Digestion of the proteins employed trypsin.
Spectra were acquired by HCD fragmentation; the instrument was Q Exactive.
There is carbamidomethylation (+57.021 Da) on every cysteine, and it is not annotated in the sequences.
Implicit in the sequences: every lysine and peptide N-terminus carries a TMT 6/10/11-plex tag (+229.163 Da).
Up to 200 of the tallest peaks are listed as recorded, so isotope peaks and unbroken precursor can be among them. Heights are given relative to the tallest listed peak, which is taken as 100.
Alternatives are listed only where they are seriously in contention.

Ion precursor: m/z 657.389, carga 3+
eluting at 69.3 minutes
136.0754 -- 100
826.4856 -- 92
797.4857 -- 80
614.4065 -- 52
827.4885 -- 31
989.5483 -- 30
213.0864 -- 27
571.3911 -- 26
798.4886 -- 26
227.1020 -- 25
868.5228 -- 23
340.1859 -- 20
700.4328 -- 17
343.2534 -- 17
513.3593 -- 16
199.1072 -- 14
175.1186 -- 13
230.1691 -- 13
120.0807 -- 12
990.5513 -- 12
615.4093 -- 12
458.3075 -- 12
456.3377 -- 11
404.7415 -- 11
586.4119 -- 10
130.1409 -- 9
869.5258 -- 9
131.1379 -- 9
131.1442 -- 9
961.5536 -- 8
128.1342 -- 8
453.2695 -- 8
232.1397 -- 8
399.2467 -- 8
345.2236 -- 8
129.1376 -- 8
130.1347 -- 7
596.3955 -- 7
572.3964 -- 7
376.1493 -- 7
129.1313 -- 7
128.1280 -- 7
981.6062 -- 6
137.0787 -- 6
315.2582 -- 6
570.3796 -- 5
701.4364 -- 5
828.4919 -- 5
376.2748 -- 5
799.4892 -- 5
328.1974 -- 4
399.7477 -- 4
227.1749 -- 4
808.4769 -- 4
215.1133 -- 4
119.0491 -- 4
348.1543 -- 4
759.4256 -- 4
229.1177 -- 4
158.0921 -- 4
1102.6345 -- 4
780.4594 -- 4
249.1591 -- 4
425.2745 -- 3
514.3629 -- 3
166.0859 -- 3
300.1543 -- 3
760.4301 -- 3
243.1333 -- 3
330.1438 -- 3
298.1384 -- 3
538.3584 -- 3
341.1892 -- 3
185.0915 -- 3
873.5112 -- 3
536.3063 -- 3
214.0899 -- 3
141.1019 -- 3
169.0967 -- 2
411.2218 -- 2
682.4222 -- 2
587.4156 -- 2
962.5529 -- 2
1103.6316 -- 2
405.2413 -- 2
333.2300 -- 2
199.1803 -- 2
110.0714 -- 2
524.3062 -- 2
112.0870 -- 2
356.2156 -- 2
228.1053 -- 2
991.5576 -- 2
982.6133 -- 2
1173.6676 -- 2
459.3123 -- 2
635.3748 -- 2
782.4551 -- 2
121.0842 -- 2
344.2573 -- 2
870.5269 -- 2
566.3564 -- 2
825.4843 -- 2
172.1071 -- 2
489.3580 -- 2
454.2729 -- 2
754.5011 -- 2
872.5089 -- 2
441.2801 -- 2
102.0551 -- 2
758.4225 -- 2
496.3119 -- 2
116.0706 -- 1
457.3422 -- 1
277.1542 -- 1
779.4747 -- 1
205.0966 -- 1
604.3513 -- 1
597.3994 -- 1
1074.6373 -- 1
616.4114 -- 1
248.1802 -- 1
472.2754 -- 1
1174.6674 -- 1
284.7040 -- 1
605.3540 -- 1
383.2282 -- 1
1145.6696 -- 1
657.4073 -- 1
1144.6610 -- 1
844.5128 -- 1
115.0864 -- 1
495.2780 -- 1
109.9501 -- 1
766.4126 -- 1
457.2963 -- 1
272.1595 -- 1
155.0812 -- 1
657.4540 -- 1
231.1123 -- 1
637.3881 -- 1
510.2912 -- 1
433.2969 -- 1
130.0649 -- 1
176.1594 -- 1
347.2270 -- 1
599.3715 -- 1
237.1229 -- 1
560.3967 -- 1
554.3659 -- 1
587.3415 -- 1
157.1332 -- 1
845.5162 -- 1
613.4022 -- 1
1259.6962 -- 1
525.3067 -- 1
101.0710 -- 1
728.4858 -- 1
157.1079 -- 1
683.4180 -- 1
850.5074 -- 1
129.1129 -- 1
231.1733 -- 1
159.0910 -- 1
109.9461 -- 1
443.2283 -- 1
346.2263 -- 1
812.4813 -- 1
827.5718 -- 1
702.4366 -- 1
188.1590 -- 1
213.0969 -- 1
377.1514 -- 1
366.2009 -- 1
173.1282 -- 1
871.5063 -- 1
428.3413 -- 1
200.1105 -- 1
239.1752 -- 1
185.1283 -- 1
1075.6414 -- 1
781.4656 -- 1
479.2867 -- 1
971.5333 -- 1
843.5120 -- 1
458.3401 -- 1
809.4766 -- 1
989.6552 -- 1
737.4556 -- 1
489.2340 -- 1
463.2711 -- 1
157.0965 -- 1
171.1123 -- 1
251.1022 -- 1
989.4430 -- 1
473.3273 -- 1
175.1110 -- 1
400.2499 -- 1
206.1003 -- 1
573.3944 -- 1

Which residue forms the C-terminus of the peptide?
Arginine, R.

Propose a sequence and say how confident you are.
ILGTPDYLAPELLLGR (very strong)

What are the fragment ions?
ion	m/z
immonium E	102.0551
immonium R-NH3	112.0870
reporter ion	128.1280
reporter ion	128.1342
immonium R	129.1129
reporter ion	129.1313
reporter ion	129.1376
reporter ion	130.1347
reporter ion	130.1409
reporter ion	131.1379
reporter ion	131.1442
immonium Y	136.0754
immonium Y iso1	137.0787
int. AP-CO	141.1019
y1-H2O	157.1079
int. LA-CO	157.1332
y1-NH3	158.0921
int. AP	169.0967
int. LG	171.1123
y1	175.1186
int. PD-CO	185.0915
int. LA	185.1283
int. TP	199.1072
int. LL-CO	199.1803
int. TP iso1	200.1105
int. PD	213.0864
int. PD iso1	214.0899
y2-NH3	215.1133
int. PE	227.1020
int. LL	227.1749
int. PE iso1	228.1053
tag ion	230.1691
tag ion iso1	231.1733
y2	232.1397
int. EL	243.1333
int. YL-CO	249.1591
int. LGT	272.1595
int. YL	277.1542
int. APE	298.1384
a1	315.2582
y3-NH3	328.1974
int. PEL	340.1859
int. PEL iso1	341.1892
b1	343.2534
b1 iso1	344.2573
y3	345.2236
y3 iso1	346.2263
int. ELL	356.2156
int. PDY	376.1493
int. PDY iso1	377.1514
y7++	399.2467
y7++ iso1	399.7477
y7++ iso2	400.2499
int. LAPE	411.2218
a2	428.3413
y4-NH3	441.2801
int. PELL	453.2695
int. PELL iso1	454.2729
b2	456.3377
b2 iso1	457.3422
y4	458.3075
y4 iso1	459.3123
int. PDYL	489.2340
b3	513.3593
b3 iso1	514.3629
y5-NH3	554.3659
int. PELLL	566.3564
y5	571.3911
y5 iso1	572.3964
y5 iso2	573.3944
a4	586.4119
a4 iso1	587.4156
b4-H2O	596.3955
b4-H2O iso1	597.3994
b4	614.4065
b4 iso1	615.4093
b4 iso2	616.4114
y6-H2O	682.4222
y6	700.4328
y6 iso1	701.4364
y6 iso2	702.4366
y7-H2O	779.4747
y7-NH3	780.4594
y7-NH3 iso1	781.4656
y7	797.4857
a6	798.4886
a6 iso1	799.4892
b6-H2O	808.4769
b6-H2O iso1	809.4766
b6	826.4856
b6 iso1	827.4885
b6 iso2	828.4919
y8-H2O	850.5074
y8	868.5228
y8 iso1	869.5258
y8 iso2	870.5269
a7	961.5536
a7 iso1	962.5529
b7-H2O	971.5333
y9	981.6062
y9 iso1	982.6133
b7	989.5483
b7 iso1	990.5513
b7 iso2	991.5576
a8	1074.6373
a8 iso1	1075.6414
b8	1102.6345
b8 iso1	1103.6316
y10	1144.6610
a9	1145.6696
b9	1173.6676
b9 iso1	1174.6674
y11	1259.6962

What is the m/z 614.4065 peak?
At m/z 614.4065 the ion is b4, which denotes the first 4 residues (ILGT), charge 1+.

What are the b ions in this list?
b1, b2, b3, b4, b6, b7, b8 and b9.

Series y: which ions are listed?
y1, y2, y3, y4, y5, y6, y7, y8, y9, y10 and y11.